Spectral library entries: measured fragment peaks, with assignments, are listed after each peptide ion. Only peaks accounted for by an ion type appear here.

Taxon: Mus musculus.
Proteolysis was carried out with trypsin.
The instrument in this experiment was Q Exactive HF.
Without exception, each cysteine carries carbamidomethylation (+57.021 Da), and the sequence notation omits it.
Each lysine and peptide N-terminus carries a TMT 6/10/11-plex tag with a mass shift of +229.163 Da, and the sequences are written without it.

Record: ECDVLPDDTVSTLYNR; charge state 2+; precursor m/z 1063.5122
136.076	55	imm Y
175.119	165	y1
230.170	418	tag ion
272.135	56	y2-NH3
328.113	227	PDD internal
331.218	158	a1
359.212	162	b1
519.243	50	b2
634.271	999	b3
733.338	93	b4
846.421	228	b5
953.502	231	y8
1068.531	82	y9
ID confidence: 0.90

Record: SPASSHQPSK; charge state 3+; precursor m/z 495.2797
230.171	999	tag ion
317.203	203	b1
376.277	441	y1
463.308	673	y2
485.293	72	b3
560.361	561	y3
572.325	313	b4
631.362	279	a5
641.346	192	b5-H2O
659.357	280	b5
ID confidence: 0.99

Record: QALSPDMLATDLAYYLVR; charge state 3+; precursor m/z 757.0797
136.076	300	imm Y
157.134	70	AL-CO internal
175.119	339	y1
185.129	62	AL internal
213.087	350	PD internal
229.118	66	DL internal
230.170	455	tag ion
235.108	61	AY internal
257.161	71	y2-NH3
274.188	79	y2
277.155	54	YL internal
299.139	74	YY-CO internal
300.119	107	SPD internal
300.156	62	DLA internal
327.134	85	YY internal
330.166	54	TDL internal
344.127	71	PDM internal
358.229	243	b1
387.272	79	y3
398.172	88	AYY internal
401.203	71	LATD internal
429.266	381	b2
514.355	70	a3
542.350	469	b3
550.335	113	y4
611.372	111	b4-H2O
629.383	567	b4
713.399	192	y5
784.435	214	y6
841.462	999	b6
897.519	239	y7
972.503	381	b7
1012.546	90	y8
1113.594	130	y9
1184.631	72	y10
ID confidence: 0.90